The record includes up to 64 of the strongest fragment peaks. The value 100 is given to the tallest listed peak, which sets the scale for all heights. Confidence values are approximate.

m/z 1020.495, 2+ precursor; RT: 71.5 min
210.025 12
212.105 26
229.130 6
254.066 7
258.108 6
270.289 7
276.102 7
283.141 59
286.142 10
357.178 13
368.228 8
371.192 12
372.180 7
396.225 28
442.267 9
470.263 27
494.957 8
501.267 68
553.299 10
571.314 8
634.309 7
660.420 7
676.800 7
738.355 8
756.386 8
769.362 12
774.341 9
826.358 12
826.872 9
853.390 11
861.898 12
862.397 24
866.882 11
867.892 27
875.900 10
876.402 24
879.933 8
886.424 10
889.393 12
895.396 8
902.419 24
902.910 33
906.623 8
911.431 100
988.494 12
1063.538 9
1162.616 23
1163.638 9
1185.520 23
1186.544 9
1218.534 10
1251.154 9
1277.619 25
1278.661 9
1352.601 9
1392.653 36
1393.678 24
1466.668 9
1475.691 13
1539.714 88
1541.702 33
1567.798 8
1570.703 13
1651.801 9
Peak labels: 501.267 = y(5)+, 1185.520 = y(11)+, 1570.703 = y(15)+, 286.142 = b(3)+ +VAD, 357.178 = b(4)+ +A, 470.263 = b(5)+ +L, 571.314 = b(6)+ +T, 756.386 = b(8)+ +NA, 1063.538 = b(11)+ +VAH, 1162.616 = b(12)+ +V, 1392.653 = b(14)+ +DD, 1539.714 = b(15)+ +M(+15.99), 875.900 = b(17)++ +PN, 911.431 = b(18)++ +A, 553.299 = b(6)-H2O+, 902.419 = b(18)-H2O++, 902.910 = b(18)-NH3++, 442.267 = a(5)+, 988.494 = parent-CH4SO++, 212.105 = internal PN, 258.108 = internal ADA, 283.141 = internal PNA, 371.192 = internal ADAL, 396.225 = internal PNAL
Best candidate: VADALTNAVAHVDDM(+15.99)PNALS
Confidence: very high
Calculated monoisotopic mass: 2038.9630 Da; Matched intensity: 59%; Observed mass: 2038.975 Da; Termini: one end was not made by the enzyme; Order not shown by the fragments: V1-D3, N7-A8, A10-H11, P16-N17, L19-S20

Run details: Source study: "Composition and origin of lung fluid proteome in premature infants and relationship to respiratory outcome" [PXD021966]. The origin of the sample is Homo sapiens. Recorded for this sample: material: tracheal aspirate; clinical group: intubated premature infant with lung injury. Digestion protease: trypsin. Measured on Q Exactive (HCD).